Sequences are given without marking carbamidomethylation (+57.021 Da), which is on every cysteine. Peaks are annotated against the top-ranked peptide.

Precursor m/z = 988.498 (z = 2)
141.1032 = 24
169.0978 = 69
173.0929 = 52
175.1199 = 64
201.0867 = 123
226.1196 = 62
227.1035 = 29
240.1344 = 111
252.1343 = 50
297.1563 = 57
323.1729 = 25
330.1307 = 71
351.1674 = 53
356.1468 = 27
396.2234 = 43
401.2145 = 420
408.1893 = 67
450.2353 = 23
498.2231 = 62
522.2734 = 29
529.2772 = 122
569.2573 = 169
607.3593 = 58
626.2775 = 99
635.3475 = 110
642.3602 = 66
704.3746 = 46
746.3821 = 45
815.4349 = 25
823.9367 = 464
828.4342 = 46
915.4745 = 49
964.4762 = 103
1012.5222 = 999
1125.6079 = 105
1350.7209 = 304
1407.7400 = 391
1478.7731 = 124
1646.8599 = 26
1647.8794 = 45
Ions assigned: 175.1199 [y1+] | 401.2145 [y3+] | 529.2772 [y4+] | 642.3602 [y5+] | 828.4342 [y6+] | 915.4745 [y7+] | 1012.5222 [y8+] | 1125.6079 [y9+] | 1350.7209 [y11+] | 1407.7400 [y12+] | 704.3746 [y12++] | 1478.7731 [y13+] | 1646.8599 [y15+] | 823.9367 [y15++] | 201.0867 [b2+] | 330.1307 [b3+] | 498.2231 [b5+] | 569.2573 [b6+] | 626.2775 [b7+] | 964.4762 [b10+] | 815.4349 [y15-NH3++] | 173.0929 [a2+] | 141.1032 [int PA-CO] | 169.0978 [int PA] | 226.1196 [int PQ] | 227.1035 [int EP] | 240.1344 [int PAA] | 297.1563 [int PAAG] | 356.1468 [int EEP] | 396.2234 [int GPQL]
Putative peptide: AEEPAAGPQLPSWLQPER
Estimated probability: 99%
Modifications: none | Elemental formula: C88H134N24O28 | Calculated monoisotopic mass: 1974.9799 Da | Matched intensity: 90% | From protein: Protein Mis18-beta (OIP5, O43482) | Organism: Homo sapiens | Stretches of unproven order: A1-E2, P4-A5, P8-Q9, P16-E17

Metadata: The biological source of the sample is Homo sapiens. Spectra were acquired by HCD fragmentation.